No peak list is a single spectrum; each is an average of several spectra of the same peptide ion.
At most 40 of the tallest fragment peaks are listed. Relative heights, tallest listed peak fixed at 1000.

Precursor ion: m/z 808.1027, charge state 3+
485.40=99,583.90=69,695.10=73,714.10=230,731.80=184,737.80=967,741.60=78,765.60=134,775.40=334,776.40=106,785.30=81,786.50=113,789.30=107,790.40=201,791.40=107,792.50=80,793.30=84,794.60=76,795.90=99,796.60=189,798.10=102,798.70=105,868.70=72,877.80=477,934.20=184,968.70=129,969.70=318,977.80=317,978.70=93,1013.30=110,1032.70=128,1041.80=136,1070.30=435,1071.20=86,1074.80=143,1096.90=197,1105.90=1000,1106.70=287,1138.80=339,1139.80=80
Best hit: VLAGGASIGSKGEELSSQHEPLKK
Conf.: high
Alternatives: nothing close
Theoretical neutral mass: 2421.2864 Da | Cleavages seen: 13 of 23 | Taxon: Rattus norvegicus | Residues the ladder does not order: G9-K11, G12-E14, L15-E20, P21-L22
Interpreted peaks:
485.40=99 <y4>,583.90=69 <y10 2+>,695.10=73 <y20 3+>,714.10=230 <y21 3+>,731.80=184 <n/a>,737.80=967 <y22 3+>,741.60=78 <y13 2+>,765.60=134 <n/a>,775.40=334 <y23 3+>,776.40=106 <n/a>,785.30=81 <n/a>,786.50=113 <n/a>,789.30=107 <n/a>,790.40=201 <n/a>,791.40=107 <n/a>,792.50=80 <n/a>,793.30=84 <n/a>,794.60=76 <n/a>,795.90=99 <n/a>,796.60=189 <n/a>,798.10=102 <n/a>,798.70=105 <n/a>,868.70=72 <y16-H2O 2+>,877.80=477 <y16 2+>,934.20=184 <y17 2+>,968.70=129 <n/a>,969.70=318 <b20 2+>,977.80=317 <y18 2+>,978.70=93 <n/a>,1013.30=110 <y19 2+>,1032.70=128 <y20-H2O 2+>,1041.80=136 <y20 2+>,1070.30=435 <y21 2+>,1071.20=86 <n/a>,1074.80=143 <b22 2+>,1096.90=197 <n/a>,1105.90=1000 <y22 2+>,1106.70=287 <n/a>,1138.80=339 <b23 2+>,1139.80=80 <n/a>

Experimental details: Sample origin: Rattus norvegicus. Fragmentation by CID. MS2 resolution: low (0.5 m/z tolerance).